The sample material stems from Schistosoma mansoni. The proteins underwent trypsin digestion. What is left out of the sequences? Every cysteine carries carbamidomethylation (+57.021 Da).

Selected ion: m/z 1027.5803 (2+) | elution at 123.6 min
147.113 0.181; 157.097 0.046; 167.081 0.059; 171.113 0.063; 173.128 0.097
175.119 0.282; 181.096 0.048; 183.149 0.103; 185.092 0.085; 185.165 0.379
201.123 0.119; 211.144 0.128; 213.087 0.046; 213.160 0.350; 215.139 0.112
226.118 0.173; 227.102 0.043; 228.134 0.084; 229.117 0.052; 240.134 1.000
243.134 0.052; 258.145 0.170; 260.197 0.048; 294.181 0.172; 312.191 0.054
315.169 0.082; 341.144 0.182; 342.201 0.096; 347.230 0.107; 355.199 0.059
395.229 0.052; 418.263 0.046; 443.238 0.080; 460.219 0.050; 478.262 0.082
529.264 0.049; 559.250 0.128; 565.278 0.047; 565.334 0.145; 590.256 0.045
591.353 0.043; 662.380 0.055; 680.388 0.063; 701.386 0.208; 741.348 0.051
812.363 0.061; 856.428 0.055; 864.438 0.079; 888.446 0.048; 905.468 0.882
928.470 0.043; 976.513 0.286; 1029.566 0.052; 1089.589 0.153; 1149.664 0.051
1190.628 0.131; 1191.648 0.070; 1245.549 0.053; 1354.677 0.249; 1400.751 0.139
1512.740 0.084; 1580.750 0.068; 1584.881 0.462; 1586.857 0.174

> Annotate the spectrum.
905.47 y8
1584.88 y15
185.17 a2
213.16 b2
976.51 y9
341.14 int(PQD)
147.11 y1
294.18 int(PLT-H2O)
1089.59 y10
565.33 y5
1400.75 y13
1190.63 y11
559.25 int(PQDFA)
347.23 y3
342.20 b3
355.20 int(EKP)
312.19 int(PLT)
395.23 int(PSPL)
888.45 y8-NH3
260.20 y2
418.26 y4

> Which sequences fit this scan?
LVEKPSPLTIAPQDFASIK (99%)